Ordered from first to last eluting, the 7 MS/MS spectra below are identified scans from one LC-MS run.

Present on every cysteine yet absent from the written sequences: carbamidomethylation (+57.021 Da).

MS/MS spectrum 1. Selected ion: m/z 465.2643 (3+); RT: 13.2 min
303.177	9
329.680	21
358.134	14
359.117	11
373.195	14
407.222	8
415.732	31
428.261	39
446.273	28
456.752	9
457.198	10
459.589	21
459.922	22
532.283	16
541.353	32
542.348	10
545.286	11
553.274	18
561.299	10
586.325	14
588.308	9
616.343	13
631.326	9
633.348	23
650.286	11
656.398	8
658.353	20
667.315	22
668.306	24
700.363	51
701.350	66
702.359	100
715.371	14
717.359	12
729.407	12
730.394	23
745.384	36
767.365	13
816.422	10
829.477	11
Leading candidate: KDIAHAQAEVLAK, probability 0.90
Measured neutral mass: 1392.771 Da
Ion assignments: 459.589 -> parent-NH3 3+ | 459.922 -> parent-NH3 3+ M+1 | 532.283 -> b10 2+ | 633.348 -> y12 2+ | 829.477 -> y8

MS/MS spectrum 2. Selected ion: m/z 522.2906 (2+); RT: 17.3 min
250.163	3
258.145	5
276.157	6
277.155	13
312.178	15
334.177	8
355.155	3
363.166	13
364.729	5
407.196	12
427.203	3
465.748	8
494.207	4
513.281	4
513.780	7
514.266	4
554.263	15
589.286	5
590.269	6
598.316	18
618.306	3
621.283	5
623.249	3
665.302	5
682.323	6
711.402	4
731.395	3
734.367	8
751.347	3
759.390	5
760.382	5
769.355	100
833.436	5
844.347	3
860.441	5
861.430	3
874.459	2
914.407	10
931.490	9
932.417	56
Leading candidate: LPVLSTEER, probability 0.90
Measured neutral mass: 1042.567 Da
Ion assignments: 465.748 -> y8 2+ | 513.281 -> parent-H2O 2+ | 513.780 -> parent-NH3 2+ | 621.283 -> y5 | 734.367 -> y6 | 833.436 -> y7
Likely co-fragmented peptide: IYSQFMEK (2+), giving 276.157 -> y2 | 277.155 -> b2 | 407.196 -> y3 | 554.263 -> y4 | 682.323 -> y5 | 769.355 -> y6 | 932.417 -> y7

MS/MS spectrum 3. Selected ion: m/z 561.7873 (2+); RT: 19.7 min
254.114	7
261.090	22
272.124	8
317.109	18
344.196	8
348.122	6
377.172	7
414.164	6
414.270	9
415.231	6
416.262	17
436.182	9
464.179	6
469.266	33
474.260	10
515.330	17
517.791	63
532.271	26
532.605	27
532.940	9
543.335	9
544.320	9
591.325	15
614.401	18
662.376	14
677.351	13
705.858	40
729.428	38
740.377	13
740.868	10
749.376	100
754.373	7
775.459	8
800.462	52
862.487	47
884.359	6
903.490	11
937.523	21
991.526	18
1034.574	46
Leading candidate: MESLESSLVK, probability 0.90
Measured neutral mass: 1121.560 Da
Ion assignments: 261.090 -> b2 | 348.122 -> b3 | 662.376 -> y6 | 775.459 -> y7 | 862.487 -> y8 | 991.526 -> y9
Likely co-fragmented peptide: SPSGGDFPHADVVAVAR (3+), giving 272.124 -> b3 | 416.262 -> y4 | 515.330 -> y5 | 614.401 -> y6 | 729.428 -> y7 | 800.462 -> y8 | 937.523 -> y9 | 1034.574 -> y10

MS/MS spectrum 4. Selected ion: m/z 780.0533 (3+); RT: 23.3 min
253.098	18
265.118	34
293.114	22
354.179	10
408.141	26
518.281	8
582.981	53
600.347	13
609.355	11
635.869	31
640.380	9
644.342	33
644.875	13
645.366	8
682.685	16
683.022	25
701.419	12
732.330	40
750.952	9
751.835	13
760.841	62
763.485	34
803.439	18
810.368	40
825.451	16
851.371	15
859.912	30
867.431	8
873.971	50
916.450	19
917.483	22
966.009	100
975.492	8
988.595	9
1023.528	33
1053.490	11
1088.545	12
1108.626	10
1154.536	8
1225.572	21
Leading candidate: YEDPSPPHLIRDDYPPALSR, probability 0.90
Measured neutral mass: 2337.138 Da
Ion assignments: 265.118 -> a2 | 293.114 -> b2 | 408.141 -> b3 | 640.380 -> y6 | 644.342 -> y17 3+ | 682.685 -> y18 3+ | 683.022 -> y18 3+ M+1 | 803.439 -> y7 | 825.451 -> y14 2+ | 873.971 -> y15 2+ | 917.483 -> y16 2+ | 966.009 -> y17 2+ | 1023.528 -> y18 2+

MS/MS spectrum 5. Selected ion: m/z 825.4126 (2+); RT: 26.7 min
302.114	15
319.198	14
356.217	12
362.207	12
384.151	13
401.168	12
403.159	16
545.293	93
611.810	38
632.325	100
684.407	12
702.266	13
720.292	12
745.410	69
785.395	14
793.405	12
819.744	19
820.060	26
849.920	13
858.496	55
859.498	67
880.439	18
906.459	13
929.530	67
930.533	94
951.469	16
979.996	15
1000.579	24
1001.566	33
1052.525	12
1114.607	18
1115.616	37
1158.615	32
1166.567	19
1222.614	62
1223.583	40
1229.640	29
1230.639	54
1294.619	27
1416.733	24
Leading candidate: ELLAGGGTASGPVSFMR, probability 0.90
Measured neutral mass: 1648.811 Da
Ion assignments: 356.217 -> b3 | 793.405 -> y7 | 880.439 -> y8 | 951.469 -> y9 | 1052.525 -> y10 | 1166.567 -> y12 | 1223.583 -> y13 | 1294.619 -> y14
Likely co-fragmented peptide: MTWDNAALLSPETAK (2+), giving 319.198 -> y3 | 545.293 -> y5 | 632.325 -> y6 | 745.410 -> y7 | 858.496 -> y8 | 929.530 -> y9 | 1114.607 -> y11 | 1229.640 -> y12

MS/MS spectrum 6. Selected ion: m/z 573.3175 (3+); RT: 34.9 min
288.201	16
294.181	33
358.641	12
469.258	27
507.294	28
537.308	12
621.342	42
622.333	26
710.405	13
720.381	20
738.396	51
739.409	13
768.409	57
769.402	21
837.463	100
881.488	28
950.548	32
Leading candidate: AFLHPTAVLFNGGVFK, probability 0.90
Measured neutral mass: 1716.931 Da
Ion assignments: 294.181 -> y2 | 469.258 -> b4 | 507.294 -> y5 | 621.342 -> y6 | 710.405 -> a7 | 720.381 -> b7-H2O | 738.396 -> b7 | 768.409 -> y7 | 837.463 -> b8 | 881.488 -> y8 | 950.548 -> b9

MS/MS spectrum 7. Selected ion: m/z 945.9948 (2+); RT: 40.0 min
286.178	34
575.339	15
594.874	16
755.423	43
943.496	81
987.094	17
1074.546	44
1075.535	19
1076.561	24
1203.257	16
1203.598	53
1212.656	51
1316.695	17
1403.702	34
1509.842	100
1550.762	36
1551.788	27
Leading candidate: AVGIFSLEMPADQLLMR, probability 0.90
Measured neutral mass: 1889.975 Da
Ion assignments: 943.496 -> y8 | 1074.546 -> y9 | 1203.598 -> y10 | 1316.695 -> y11 | 1403.702 -> y12 | 1550.762 -> y13

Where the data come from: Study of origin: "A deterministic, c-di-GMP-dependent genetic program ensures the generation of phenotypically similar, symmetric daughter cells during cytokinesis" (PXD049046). Sampled organism(s): Myxococcus xanthus. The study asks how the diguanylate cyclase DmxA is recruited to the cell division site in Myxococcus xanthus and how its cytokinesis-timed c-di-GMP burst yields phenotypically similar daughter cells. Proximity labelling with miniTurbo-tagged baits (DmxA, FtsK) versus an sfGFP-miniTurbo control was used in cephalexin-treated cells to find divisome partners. Cells with biotin 100 µM and cephalexin 35 µg/ml for 4 h; RIPA lysis, streptavidin bead enrichment, on-bead trypsin digest, C18 desalting; nanoLC C18 40 min gradient, Orbitrap Exploris 480, data-dependent acquisition. Sample conditions: material: cells; treatment: biotin 100 µM and cephalexin 35 µg/ml; time: 4 h; medium: 1% CTT liquid medium; extract: streptavidin enrichment of biotinylated proteins, on-bead tryptic digest. Digestion: trypsin. These are HCD spectra acquired on Orbitrap Exploris 480.